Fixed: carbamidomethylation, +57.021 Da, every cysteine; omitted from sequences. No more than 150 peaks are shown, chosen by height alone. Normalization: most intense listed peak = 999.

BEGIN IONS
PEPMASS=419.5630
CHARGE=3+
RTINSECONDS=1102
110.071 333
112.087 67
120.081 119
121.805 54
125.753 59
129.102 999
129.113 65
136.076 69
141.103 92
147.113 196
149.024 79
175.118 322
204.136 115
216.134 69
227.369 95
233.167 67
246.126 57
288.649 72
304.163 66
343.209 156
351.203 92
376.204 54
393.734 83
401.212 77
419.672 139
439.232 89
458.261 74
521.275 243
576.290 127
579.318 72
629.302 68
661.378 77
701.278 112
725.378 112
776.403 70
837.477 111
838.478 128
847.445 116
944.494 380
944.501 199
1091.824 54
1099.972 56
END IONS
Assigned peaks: 175.118 -> y1+ +R, 439.232 -> y3+ +YT, 576.290 -> y4+ +H, 288.649 -> y4++, 776.403 -> y6+ +TV, 847.445 -> y7+ +A, 944.494 -> y8+ +P, 521.275 -> y9++ +P, 216.134 -> b2+ +SK, 401.212 -> b8-NH3++, 110.071 -> imm H, 112.087 -> imm R-NH3, 129.113 -> imm R, 136.076 -> imm Y
Best hit: SKPPATVHYTR
Match confidence: 99%
Alternatives: none in contention
Modified residues: none
Bonds covered: 7 of 10
Protein match: Intraflagellar transport protein 46 homolog (IFT46, Q9NQC8)
Taxon: Homo sapiens
Measured neutral mass: 1255.667 Da
Stretches of unproven order: S1-K2, T6-V7, Y9-T10

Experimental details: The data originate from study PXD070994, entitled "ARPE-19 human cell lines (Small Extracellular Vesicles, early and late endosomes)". organism=Homo sapiens. Experimental condition: strain: ARPE-19; material: small extracellular vesicles. The enzyme used for digestion was trypsin. The instrument in this experiment was Q Exactive HF.